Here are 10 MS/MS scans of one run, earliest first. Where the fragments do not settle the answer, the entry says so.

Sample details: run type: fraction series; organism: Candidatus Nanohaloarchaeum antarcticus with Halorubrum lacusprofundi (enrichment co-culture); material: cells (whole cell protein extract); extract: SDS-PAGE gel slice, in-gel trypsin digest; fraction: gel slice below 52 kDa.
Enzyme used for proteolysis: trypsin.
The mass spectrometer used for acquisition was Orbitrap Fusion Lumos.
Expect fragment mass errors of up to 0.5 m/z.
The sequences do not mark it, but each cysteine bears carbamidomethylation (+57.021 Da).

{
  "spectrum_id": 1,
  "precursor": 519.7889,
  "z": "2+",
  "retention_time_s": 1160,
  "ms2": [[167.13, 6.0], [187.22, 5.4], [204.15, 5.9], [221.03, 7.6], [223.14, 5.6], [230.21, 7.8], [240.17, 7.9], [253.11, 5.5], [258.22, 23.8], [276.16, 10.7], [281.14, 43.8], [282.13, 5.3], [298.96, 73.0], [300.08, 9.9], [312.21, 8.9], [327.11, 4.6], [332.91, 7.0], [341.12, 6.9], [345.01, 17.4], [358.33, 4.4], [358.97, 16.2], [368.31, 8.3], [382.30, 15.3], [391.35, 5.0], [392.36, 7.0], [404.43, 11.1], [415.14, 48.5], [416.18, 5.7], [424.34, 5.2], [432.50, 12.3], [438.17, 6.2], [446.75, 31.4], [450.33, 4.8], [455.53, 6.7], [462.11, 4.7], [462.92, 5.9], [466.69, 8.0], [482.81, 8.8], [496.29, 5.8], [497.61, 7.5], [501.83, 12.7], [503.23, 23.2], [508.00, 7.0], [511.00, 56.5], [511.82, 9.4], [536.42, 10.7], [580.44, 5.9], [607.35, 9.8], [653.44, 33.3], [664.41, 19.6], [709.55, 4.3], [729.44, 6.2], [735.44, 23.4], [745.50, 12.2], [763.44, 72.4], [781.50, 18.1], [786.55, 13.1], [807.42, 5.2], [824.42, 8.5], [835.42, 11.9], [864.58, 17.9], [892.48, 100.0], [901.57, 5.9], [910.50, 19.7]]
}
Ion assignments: no assignments
Leading candidate: no reliable match

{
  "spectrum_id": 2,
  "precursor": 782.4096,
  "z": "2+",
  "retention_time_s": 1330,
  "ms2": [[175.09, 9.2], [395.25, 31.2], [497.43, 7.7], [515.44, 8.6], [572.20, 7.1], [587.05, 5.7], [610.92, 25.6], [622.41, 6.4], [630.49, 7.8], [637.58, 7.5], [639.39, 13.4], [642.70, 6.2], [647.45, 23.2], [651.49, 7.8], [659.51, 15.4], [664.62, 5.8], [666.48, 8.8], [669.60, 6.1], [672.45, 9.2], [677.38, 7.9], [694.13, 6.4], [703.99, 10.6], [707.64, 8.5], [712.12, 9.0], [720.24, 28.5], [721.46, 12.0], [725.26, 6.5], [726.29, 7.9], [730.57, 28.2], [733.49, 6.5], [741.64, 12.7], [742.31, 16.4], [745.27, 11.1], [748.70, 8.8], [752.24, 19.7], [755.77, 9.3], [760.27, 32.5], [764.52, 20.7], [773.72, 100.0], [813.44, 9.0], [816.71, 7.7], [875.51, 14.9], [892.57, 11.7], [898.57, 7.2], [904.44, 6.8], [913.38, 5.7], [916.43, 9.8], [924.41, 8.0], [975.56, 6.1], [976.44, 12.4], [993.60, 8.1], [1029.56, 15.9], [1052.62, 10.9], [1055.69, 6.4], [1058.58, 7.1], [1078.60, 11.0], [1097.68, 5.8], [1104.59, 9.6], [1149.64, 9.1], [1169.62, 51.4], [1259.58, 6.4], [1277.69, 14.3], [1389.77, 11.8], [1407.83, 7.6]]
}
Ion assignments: {"175.09": "y1 +R", "395.25": "y3 +GY", "666.48": "y5 +RD", "892.57": "y7 +PE", "993.60": "y8 +T", "497.43": "y8^2", "610.92": "y10^2 +VK", "672.45": "b6", "898.57": "b8 +PE", "1169.62": "b10 +RD", "1389.77": "b12 +GY", "875.51": "y7-NH3", "975.56": "y8-H2O", "976.44": "y8-NH3", "1104.59": "y9-NH3", "773.72": "prec-H2O^2"}
Leading candidate: ITEVKTPERDGYR - 0.85

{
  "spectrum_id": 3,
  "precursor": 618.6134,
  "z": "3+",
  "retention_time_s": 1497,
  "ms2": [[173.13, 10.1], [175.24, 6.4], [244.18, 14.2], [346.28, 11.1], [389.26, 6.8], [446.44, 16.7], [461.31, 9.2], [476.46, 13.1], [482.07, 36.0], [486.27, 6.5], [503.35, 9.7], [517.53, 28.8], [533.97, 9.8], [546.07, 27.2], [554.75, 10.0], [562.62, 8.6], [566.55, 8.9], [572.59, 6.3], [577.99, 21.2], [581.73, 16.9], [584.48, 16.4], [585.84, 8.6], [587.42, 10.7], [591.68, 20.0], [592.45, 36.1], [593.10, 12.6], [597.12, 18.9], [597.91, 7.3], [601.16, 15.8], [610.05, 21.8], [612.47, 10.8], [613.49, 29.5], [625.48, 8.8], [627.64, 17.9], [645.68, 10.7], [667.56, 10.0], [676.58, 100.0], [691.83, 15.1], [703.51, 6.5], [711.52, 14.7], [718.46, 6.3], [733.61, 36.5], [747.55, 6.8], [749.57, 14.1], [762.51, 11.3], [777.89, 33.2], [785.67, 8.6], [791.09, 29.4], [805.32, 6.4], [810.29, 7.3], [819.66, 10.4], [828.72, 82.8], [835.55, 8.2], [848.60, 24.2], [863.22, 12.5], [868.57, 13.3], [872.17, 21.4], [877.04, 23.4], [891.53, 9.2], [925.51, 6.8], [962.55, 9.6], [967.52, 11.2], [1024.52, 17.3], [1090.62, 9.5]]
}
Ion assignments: {"175.24": "y1 +R", "476.46": "y8^2", "533.97": "y9^2 +D", "584.48": "y10^2 +T", "676.58": "y12^2 +PS", "733.61": "y13^2 +N", "791.09": "y14^2 +D", "848.60": "y15^2 +D", "877.04": "y16^2 +G", "389.26": "b4", "503.35": "b5 +N", "762.51": "b15^2", "461.31": "y3-NH3", "486.27": "b5-NH3"}
Leading candidate: TGDDNPSTDAETTAFRR - 0.99

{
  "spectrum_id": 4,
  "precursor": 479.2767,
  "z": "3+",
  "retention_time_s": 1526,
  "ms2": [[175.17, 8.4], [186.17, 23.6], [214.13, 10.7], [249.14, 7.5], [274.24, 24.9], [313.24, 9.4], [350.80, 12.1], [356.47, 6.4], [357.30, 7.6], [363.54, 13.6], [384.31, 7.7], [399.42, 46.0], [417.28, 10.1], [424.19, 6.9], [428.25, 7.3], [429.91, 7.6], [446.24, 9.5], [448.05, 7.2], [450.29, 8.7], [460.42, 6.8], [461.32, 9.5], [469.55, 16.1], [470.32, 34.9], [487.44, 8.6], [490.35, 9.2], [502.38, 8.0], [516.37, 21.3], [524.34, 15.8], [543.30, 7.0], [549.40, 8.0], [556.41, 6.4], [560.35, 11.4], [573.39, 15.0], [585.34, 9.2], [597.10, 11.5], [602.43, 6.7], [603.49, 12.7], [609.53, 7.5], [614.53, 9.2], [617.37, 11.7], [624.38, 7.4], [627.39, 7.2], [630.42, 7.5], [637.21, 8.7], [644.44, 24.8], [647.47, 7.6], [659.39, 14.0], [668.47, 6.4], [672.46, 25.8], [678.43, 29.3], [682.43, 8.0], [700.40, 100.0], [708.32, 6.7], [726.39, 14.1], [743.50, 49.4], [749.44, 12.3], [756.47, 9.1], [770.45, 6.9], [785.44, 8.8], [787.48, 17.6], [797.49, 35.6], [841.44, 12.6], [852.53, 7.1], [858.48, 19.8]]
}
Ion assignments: no assignments
Leading candidate: no reliable match

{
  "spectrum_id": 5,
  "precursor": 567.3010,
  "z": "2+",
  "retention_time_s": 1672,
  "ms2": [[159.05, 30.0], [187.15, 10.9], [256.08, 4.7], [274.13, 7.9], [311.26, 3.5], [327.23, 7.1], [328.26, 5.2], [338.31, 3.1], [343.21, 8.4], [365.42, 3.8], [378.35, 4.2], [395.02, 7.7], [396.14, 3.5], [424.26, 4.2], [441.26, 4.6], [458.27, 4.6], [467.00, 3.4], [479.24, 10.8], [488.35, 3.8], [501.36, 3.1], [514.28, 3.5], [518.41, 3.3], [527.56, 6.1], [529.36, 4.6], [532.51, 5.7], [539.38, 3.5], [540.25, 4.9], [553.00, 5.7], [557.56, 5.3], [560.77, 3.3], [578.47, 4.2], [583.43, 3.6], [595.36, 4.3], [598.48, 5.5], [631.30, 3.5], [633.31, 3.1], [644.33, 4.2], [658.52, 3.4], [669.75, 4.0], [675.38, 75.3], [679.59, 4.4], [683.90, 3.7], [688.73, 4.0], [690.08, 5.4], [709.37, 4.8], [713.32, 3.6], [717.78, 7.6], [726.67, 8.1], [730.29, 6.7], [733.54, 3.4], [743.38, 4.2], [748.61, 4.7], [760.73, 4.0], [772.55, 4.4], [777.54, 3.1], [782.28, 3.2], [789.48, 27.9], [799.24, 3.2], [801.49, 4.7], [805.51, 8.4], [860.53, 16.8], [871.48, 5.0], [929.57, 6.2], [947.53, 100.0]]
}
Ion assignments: {"479.24": "y4", "675.38": "y6 +PV", "789.48": "y7 +N", "860.53": "y8 +A", "947.53": "y9 +S", "187.15": "b2 +SV", "274.13": "b3 +S", "929.57": "y9-H2O", "256.08": "b3-H2O", "327.23": "b4-H2O", "441.26": "b5-H2O", "539.38": "b6-NH3", "159.05": "a2"}
Leading candidate: SVSANPVNFAK - 0.99

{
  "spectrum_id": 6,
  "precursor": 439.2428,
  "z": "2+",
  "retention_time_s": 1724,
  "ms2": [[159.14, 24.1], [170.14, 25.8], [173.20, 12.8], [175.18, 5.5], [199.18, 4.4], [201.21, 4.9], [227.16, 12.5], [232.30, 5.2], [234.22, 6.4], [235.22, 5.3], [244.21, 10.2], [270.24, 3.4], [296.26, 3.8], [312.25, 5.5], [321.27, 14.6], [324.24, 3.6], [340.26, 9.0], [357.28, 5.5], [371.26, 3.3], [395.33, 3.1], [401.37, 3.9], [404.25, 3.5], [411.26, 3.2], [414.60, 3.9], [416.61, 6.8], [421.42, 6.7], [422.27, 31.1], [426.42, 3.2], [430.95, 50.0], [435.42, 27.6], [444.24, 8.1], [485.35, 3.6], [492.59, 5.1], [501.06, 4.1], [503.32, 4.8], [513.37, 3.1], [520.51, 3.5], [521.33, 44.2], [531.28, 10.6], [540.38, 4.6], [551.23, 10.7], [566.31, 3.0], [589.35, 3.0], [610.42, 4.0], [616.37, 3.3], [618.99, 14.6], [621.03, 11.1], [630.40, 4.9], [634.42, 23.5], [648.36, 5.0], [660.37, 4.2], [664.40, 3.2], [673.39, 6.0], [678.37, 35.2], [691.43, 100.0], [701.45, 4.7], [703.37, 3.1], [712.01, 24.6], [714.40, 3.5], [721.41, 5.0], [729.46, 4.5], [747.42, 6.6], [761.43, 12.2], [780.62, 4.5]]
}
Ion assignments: {"234.22": "y2 +SK", "321.27": "y3 +S", "422.27": "y4 +T", "521.33": "y5 +V", "634.42": "y6 +I", "691.43": "y7 +G", "244.21": "b2 +WG", "357.28": "b3 +I", "404.25": "y4-H2O", "503.32": "y5-H2O", "673.39": "y7-H2O", "227.16": "b2-NH3", "703.37": "a7"}
Leading candidate: WGIVTSSK - 0.98

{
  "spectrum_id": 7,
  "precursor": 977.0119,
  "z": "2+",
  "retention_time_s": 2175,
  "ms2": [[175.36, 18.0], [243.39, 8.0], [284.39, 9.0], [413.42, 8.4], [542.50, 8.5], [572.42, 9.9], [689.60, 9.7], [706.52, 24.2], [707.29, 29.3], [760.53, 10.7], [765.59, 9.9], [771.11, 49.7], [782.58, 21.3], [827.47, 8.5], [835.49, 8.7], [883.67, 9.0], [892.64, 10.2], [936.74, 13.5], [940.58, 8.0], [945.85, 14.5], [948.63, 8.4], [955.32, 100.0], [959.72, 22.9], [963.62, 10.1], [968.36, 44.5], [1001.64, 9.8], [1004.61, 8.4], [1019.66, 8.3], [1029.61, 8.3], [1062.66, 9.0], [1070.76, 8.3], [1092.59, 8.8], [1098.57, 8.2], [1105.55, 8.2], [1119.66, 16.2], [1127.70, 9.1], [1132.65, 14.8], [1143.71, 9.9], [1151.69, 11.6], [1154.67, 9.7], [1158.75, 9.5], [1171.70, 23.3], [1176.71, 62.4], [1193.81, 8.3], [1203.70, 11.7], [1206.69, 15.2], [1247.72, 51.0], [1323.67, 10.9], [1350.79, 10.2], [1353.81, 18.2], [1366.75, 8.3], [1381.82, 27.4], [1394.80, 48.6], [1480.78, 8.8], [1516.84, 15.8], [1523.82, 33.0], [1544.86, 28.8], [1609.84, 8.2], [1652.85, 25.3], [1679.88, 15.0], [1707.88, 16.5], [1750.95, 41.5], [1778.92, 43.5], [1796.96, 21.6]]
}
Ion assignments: no assignments
Leading candidate: unknown

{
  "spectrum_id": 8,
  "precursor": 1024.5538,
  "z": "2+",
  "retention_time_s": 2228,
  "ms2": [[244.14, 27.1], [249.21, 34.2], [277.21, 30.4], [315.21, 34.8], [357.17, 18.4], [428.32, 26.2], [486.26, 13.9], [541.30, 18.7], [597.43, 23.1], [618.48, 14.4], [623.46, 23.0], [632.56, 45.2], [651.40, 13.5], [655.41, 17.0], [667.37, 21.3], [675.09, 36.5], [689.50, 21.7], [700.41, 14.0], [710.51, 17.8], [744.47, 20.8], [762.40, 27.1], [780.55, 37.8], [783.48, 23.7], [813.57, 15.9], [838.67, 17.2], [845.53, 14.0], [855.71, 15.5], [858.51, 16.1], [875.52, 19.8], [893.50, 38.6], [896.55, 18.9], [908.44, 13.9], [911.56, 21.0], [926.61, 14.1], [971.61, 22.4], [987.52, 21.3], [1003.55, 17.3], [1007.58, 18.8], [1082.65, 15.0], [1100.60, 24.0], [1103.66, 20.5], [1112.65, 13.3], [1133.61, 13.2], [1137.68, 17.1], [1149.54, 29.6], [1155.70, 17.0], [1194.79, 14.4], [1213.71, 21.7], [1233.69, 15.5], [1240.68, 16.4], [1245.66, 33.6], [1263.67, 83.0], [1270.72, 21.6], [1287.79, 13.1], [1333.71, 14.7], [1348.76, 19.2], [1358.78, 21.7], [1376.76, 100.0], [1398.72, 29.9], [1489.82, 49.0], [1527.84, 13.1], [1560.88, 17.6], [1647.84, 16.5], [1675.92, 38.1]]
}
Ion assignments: {"1155.70": "y10", "277.21": "b2 +IY", "651.40": "b6", "780.55": "b7 +E", "893.50": "b8 +I", "1149.54": "b10 +QK", "1263.67": "b11 +N", "632.56": "b11^2", "1376.76": "b12 +I", "1489.82": "b13 +I", "1560.88": "b14 +A", "1675.92": "b15 +D", "838.67": "b15^2", "541.30": "y5-H2O", "655.41": "y6-NH3", "1137.68": "y10-H2O", "762.40": "b7-H2O", "875.52": "b8-H2O", "1003.55": "b9-H2O", "1245.66": "b11-H2O", "1358.78": "b12-H2O", "249.21": "a2", "1348.76": "a12"}
Leading candidate: IYEGTSEIQKNIIADQIL - 0.70

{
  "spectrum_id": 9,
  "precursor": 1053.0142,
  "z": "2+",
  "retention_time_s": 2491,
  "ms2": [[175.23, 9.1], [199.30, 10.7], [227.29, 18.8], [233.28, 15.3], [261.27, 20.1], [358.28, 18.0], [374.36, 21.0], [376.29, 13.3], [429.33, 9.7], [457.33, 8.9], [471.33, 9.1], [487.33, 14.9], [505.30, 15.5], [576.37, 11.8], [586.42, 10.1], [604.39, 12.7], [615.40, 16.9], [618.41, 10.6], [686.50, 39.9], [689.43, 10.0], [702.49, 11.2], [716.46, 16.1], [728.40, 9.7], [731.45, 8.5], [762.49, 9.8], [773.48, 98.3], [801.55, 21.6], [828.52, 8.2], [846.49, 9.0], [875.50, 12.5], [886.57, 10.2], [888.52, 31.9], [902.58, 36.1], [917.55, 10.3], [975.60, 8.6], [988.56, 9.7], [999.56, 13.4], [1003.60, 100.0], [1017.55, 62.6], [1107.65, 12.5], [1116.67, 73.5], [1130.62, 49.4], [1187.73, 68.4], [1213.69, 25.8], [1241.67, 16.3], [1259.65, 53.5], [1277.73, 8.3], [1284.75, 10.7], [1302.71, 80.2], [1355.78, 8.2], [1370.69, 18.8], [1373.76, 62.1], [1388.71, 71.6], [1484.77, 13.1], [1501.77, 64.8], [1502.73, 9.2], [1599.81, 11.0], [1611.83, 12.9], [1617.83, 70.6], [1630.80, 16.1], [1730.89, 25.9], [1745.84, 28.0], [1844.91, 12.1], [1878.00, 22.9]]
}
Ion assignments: {"175.23": "y1 +R", "716.46": "y6", "773.48": "y7 +G", "888.52": "y8 +D", "1017.55": "y9 +E", "1130.62": "y10 +I", "1259.65": "y11 +E", "1388.71": "y12 +E", "1501.77": "y13 +L", "1630.80": "y14 +E", "1745.84": "y15 +D", "1844.91": "y16 +V", "261.27": "b2 +LF", "604.39": "b5 +VDE", "846.49": "b7 +LE", "975.60": "b8 +E", "1599.81": "b14", "999.56": "y9-H2O", "1241.67": "y11-H2O", "1370.69": "y12-H2O", "1484.77": "y13-NH3", "457.33": "b4-H2O", "586.42": "b5-H2O", "828.52": "b7-H2O", "233.28": "a2", "576.37": "a5", "689.43": "a6", "1502.73": "y13 M+1"}
Leading candidate: LFVDELEEIEDGPIEAMR - 0.99

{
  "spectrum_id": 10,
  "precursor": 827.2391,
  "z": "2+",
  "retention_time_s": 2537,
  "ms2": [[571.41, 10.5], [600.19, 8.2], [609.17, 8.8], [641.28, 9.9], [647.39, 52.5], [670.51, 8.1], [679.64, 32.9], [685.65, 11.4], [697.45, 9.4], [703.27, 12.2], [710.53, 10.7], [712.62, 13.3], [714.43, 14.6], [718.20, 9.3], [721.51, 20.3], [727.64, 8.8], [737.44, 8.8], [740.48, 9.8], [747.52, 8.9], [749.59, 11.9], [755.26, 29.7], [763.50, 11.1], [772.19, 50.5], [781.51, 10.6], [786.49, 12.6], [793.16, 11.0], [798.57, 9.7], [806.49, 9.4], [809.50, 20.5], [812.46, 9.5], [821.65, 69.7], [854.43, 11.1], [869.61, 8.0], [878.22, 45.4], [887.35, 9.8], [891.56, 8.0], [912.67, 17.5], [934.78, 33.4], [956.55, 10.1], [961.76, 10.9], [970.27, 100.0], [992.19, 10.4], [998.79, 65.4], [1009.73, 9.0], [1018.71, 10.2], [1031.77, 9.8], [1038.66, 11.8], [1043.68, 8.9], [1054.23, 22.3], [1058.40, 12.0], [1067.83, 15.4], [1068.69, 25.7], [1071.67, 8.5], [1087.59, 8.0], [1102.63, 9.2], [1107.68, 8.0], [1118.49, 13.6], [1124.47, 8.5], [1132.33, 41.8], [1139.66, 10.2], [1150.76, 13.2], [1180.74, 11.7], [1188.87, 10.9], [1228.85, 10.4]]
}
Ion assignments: no assignments
Leading candidate: no confident match